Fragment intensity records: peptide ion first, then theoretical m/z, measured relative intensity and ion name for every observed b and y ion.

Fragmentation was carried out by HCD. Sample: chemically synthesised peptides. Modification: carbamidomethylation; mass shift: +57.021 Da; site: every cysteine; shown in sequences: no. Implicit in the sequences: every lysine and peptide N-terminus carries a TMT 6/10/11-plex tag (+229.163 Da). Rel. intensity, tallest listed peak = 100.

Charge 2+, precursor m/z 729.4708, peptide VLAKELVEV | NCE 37
247.129   1 [y2]
329.239   41 [b1]
435.812   13 [b4 2+]
442.323   25 [b2]
500.334   83 [b5 2+]
513.360   29 [b3]
556.876   100 [b6 2+]
606.410   70 [b7 2+]
670.931   54 [b8 2+]
870.618   1 [b4]
945.582   5 [y6]
999.660   2 [b5]
1016.619   7 [y7]
1112.744   2 [b6]
1129.703   12 [y8]

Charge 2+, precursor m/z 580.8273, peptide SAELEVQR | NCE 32
175.119   50 [y1]
402.246   33 [y3]
517.282   33 [b3]
630.366   33 [b4]
644.373   17 [y5]
759.409   100 [b5]
858.477   33 [b6]
986.536   17 [b7]

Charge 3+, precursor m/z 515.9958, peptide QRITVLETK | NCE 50
257.669   80 [b2 2+]
314.211   11 [b3 2+]
358.229   95 [b1]
364.734   27 [b4 2+]
376.276   100 [y1]
414.269   14 [b5 2+]
470.811   11 [b6 2+]
477.323   93 [y2]
514.330   27 [b2]
535.332   9 [b7 2+]
606.366   59 [y3]
627.414   5 [b3]
719.450   32 [y4]
728.462   20 [b4]
818.518   7 [y5]
827.530   18 [b5]
919.566   7 [y6]
940.614   7 [b6]
1069.657   7 [b7]

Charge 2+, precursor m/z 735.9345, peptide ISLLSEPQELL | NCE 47
132.102   7 [y1]
245.186   6 [y2]
343.254   46 [b1]
430.286   83 [b2]
543.370   100 [b3]
656.454   64 [b4]
743.486   43 [b5]
872.529   27 [b6]

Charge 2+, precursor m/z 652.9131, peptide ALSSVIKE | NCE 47
301.207   100 [b1]
414.291   43 [b2]
501.323   39 [b3]
505.318   34 [y2]
588.355   71 [b4]
618.402   19 [y3]
687.424   29 [b5]
717.471   6 [y4]
800.508   9 [b6]
804.503   5 [y5]
891.535   6 [y6]
1004.619   3 [y7]

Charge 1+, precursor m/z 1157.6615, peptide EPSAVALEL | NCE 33
261.145   1 [y2]
359.213   100 [b1]
456.266   8 [b2]
543.298   22 [b3]
614.335   77 [b4]
713.403   86 [b5]
784.440   85 [b6]
799.456   13 [y8]
897.524   44 [b7]
1026.567   36 [b8]

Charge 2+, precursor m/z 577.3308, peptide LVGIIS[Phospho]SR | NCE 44
175.119   55 [y1]
262.151   22 [y2]
343.254   78 [b1]
442.323   32 [b2]
499.344   100 [b3]
612.428   49 [b4]
725.512   3 [b5]